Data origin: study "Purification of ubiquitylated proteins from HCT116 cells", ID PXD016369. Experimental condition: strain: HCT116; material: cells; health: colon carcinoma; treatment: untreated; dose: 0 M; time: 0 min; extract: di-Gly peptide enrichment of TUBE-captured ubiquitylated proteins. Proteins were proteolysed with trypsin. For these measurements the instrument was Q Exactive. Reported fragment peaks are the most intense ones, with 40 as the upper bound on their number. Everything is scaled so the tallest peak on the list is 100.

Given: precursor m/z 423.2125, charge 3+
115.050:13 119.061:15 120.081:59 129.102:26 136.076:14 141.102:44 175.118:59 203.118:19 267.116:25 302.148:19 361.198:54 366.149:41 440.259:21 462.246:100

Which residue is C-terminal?
Arginine, symbol R.

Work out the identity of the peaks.
y1 (175.118) | y2 (361.198) | y3 (462.246) | b3 (366.149) | b3-CH4SO (302.148) | a2 (267.116) | Imm-F (120.081)

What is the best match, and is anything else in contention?
M(ox)FAPTK(gg)TWR
How sure: probable